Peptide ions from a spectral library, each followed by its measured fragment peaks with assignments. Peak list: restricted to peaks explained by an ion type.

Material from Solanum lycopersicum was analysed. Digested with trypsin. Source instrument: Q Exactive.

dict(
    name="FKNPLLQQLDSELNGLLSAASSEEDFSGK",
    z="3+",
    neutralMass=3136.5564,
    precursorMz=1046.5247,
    moz=np.array([1214.516, 985.410, 1056.447, 1327.601, 1127.484, 129.102, 898.373, 291.166, 276.171, 553.262, 682.304, 713.436, 849.447, 390.214, 285.156, 811.346, 204.134, 120.081, 841.492, 325.187, 1497.706, 242.150, 1196.501, 370.208, 600.350, 257.123, 211.144, 840.938, 1413.738, 1611.752, 183.149, 1309.602, 1526.819, 905.987, 897.483, 217.082, 324.228, 172.072, 452.286, 1440.686, 967.400, 212.103, 580.348, 824.465, 555.241, 357.178, 1197.670, 445.193, 147.113]),
    RelativeIntensity=np.array([100, 67, 66, 54, 47, 33, 31, 28, 22, 22, 19, 19, 18, 17, 17, 15, 13, 13, 12, 11, 11, 10, 10, 9, 9, 9, 9, 8, 8, 7, 7, 6, 6, 6, 6, 6, 6, 6, 6, 5, 5, 5, 5, 5, 5, 5, 5, 5, 4]),
    ion=["y12", "y9", "y10", "y13", "y11", "y1-H2O", "y8", "y3", "b2", "y5", "y6", "b6", "b15 2+", "b3", "int LNG", "y7", "y2", "F immonium", "b7", "int NPL", "y15", "int LQ", "y12-H2O", "int LQQ", "b5", "int QQ", "int PL", "b15-NH3 2+", "b12", "y16", "int PL-CO", "y13-H2O", "b13", "b16 2+", "b16-NH3 2+", "int SE", "int PLL", "int NG", "int PLLQ", "y14", "y9-H2O", "int NP", "int PLLQQ", "b7-NH3", "y11-H2O 2+", "int QLD", "b10", "int LDSE", "y1"]
)
Certainty: near certain